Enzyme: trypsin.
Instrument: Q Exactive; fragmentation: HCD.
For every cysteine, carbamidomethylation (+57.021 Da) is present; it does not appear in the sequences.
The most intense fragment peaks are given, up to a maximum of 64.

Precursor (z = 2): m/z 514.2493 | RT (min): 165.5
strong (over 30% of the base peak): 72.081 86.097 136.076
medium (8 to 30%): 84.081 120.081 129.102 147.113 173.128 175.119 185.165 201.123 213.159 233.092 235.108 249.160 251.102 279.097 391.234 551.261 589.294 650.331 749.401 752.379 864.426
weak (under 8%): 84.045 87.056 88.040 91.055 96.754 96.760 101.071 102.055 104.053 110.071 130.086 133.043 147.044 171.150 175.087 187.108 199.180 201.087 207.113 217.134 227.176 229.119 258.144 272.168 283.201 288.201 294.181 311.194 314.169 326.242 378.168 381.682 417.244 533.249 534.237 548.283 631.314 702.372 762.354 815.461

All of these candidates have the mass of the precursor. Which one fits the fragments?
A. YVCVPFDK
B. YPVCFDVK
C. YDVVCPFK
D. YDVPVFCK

Option C, YDVVCPFK. b and y ions with a match: 2 for A, 2 for B, 9 for C and 6 for D.

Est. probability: 99%
Labelled peaks:
imm(V): 72.081
imm(K-NH3): 84.081
imm(D): 88.040
imm(F): 120.081
y(1)-H2O: 129.102
y(1)-NH3: 130.086
imm(C(cam)): 133.043
imm(Y): 136.076
y(1): 147.113
a(2): 251.102
b(2): 279.097
y(2): 294.181
internal DVV: 314.169
b(3): 378.168
y(3): 391.234
y(4)-H2O: 533.249
y(4)-NH3: 534.237
y(4): 551.261
y(5): 650.331
y(6): 749.401
y(7): 864.426